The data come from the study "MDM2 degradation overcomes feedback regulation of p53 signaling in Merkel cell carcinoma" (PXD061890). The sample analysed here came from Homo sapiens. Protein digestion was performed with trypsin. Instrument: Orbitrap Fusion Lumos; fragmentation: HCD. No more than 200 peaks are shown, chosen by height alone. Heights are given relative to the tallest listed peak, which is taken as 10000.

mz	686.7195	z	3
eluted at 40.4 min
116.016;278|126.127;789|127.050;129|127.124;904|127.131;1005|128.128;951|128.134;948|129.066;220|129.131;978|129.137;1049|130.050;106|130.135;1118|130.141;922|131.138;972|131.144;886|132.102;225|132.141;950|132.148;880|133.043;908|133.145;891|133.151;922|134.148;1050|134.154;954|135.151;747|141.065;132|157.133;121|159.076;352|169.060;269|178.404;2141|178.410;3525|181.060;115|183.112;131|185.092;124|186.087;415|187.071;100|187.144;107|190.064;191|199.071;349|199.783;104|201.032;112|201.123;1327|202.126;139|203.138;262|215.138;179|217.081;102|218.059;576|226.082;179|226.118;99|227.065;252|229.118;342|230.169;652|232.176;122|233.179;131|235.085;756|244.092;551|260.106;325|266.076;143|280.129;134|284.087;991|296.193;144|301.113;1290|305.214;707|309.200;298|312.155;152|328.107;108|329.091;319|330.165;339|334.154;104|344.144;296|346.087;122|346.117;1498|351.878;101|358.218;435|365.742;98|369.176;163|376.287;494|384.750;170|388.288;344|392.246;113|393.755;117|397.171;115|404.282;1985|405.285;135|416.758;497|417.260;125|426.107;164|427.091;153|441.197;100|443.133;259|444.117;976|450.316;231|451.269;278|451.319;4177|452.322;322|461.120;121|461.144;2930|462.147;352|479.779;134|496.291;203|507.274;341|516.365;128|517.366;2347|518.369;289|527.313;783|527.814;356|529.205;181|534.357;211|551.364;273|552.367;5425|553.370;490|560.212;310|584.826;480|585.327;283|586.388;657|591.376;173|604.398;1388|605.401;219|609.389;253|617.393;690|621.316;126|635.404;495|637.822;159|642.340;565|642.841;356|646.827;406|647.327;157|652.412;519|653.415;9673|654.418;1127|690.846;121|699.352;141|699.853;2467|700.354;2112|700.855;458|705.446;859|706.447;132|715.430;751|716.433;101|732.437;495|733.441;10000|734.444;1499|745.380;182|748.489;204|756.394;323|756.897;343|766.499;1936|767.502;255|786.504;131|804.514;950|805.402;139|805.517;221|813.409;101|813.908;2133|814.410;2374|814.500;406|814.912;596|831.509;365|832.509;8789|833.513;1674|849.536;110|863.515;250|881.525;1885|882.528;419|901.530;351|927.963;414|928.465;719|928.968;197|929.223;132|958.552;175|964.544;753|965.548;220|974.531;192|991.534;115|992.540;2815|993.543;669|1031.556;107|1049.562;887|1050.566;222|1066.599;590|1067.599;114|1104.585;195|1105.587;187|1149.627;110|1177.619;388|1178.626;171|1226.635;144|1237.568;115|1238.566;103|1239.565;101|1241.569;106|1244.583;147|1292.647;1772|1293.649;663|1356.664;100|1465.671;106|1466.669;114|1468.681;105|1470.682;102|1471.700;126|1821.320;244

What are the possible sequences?
(tmtpro)-VLSEVC(cam)GQDITTK(tmtpro)
Match probability: 0.99

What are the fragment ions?
* 126.127 = reporter
* 127.124 = reporter
* 127.131 = reporter
* 128.128 = reporter
* 128.134 = reporter
* 129.131 = reporter
* 129.137 = reporter
* 130.135 = reporter
* 130.141 = reporter
* 131.138 = reporter
* 131.144 = reporter
* 132.141 = reporter
* 132.148 = reporter
* 133.043 = imm(C(cam))
* 133.145 = reporter
* 133.151 = reporter
* 134.148 = reporter
* 134.154 = reporter
* 135.151 = reporter
* 183.112 = int LS-H2O
* 186.087 = int GQ
* 187.144 = int IT-CO
* 190.064 = int C(cam)G-CO
* 199.071 = int SE-H2O
* 201.123 = int LS
* 202.126 = int LS M+1
* 215.138 = int IT
* 217.081 = int SE
* 218.059 = int C(cam)G
* 229.118 = int EV
* 244.092 = int QD
* 260.106 = int VC(cam)
* 301.113 = int GQD
* 305.214 = tag ion
* 312.155 = int LSE-H2O
* 330.165 = int LSE
* 346.117 = int C(cam)GQ
* 376.287 = a1
* 404.282 = b1
* 405.285 = b1 M+1
* 451.319 = y1
* 452.322 = y1 M+1
* 461.144 = int C(cam)GQD
* 462.147 = int C(cam)GQD M+1
* 496.291 = y6-H2O^2
* 517.366 = b2
* 518.369 = b2 M+1
* 534.357 = y2-H2O
* 552.367 = y2
* 553.370 = y2 M+1
* 586.388 = b3-H2O
* 604.398 = b3
* 605.401 = b3 M+1
* 635.404 = y3-H2O
* 653.415 = y3
* 654.418 = y3 M+1
* 705.446 = a4
* 706.447 = a4 M+1
* 715.430 = b4-H2O
* 716.433 = b4-H2O M+1
* 733.441 = b4
* 734.444 = b4 M+1
* 748.489 = y4-H2O
* 766.499 = y4
* 767.502 = y4 M+1
* 804.514 = a5
* 805.517 = a5 M+1
* 814.500 = b5-H2O
* 832.509 = b5
* 833.513 = b5 M+1
* 863.515 = y5-H2O
* 881.525 = y5
* 882.528 = y5 M+1
* 964.544 = a6
* 965.548 = a6 M+1
* 974.531 = b6-H2O
* 992.540 = b6
* 993.543 = b6 M+1
* 1031.556 = b7-H2O
* 1049.562 = b7
* 1050.566 = b7 M+1
* 1066.599 = y7
* 1067.599 = y7 M+1
* 1149.627 = a8
* 1177.619 = b8
* 1178.626 = b8 M+1
* 1226.635 = y8
* 1292.647 = b9
* 1293.649 = b9 M+1

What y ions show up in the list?
y1, y2, y3, y4, y5, y7 and y8.

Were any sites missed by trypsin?
None were missed.

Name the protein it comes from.
Serine/threonine-protein phosphatase 2A 65 kDa regulatory subunit A alpha isoform (PPP2R1A, P30153), residues 507 to 519.